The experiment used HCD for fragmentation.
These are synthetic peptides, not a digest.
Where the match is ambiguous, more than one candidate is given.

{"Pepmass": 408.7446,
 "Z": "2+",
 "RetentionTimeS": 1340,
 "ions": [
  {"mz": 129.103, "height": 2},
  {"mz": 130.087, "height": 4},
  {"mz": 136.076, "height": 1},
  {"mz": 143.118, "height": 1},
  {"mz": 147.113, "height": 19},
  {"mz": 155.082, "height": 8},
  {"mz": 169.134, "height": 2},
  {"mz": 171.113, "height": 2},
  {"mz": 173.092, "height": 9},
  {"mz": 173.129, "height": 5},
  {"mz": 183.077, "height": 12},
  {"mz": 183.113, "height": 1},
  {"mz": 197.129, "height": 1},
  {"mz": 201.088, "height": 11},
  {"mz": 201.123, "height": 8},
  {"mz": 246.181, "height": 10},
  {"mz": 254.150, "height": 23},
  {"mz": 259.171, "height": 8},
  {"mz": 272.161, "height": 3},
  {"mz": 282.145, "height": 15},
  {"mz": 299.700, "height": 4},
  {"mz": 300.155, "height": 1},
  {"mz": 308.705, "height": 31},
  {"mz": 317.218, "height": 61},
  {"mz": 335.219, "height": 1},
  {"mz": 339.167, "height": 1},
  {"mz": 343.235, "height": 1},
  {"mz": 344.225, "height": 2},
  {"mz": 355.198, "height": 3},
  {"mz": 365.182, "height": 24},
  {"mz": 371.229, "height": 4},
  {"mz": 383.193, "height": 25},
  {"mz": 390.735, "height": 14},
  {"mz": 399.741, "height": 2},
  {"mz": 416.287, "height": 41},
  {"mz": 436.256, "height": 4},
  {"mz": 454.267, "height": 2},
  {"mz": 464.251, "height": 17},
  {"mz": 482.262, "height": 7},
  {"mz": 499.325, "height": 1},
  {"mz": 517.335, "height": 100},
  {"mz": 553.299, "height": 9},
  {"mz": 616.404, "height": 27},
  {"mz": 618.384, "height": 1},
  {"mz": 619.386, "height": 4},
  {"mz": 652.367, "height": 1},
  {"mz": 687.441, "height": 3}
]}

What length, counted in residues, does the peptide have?
It contains 8 residues.

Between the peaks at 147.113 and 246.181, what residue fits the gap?
A residue mass of 99.068, that of valine (V), matches the observed gap of 99.068.

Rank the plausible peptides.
{"EAVTVAVK": "confident, 99%"}

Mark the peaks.
mz,ion
147.11,y1
246.18,y2
317.22,y3
416.29,y4
517.34,y5
259.17,y5++
616.40,y6
308.71,y6++
687.44,y7
344.23,y7++
201.09,b2
300.16,b3
129.10,y1-H2O
130.09,y1-NH3
499.33,y5-H2O
299.70,y6-H2O++
335.22,y7-H2O++
183.08,b2-H2O
282.15,b3-H2O
383.19,b4-H2O
482.26,b5-H2O
553.30,b6-H2O
652.37,b7-H2O
173.09,a2
272.16,a3
399.74,precursor-H2O++
143.12,internal AV-CO
171.11,internal AV
173.13,internal VT-CO
183.11,internal VT-H2O
201.12,internal VT
371.23,internal AVTV

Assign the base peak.
m/z: 517.335 | Ion: y5 | Description: the last 5 residues (TVAVK), charge 1+

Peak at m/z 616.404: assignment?
The peak at m/z 616.404 is y6: the last 6 residues (VTVAVK), charge 1+.

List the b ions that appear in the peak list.
b2 and b3.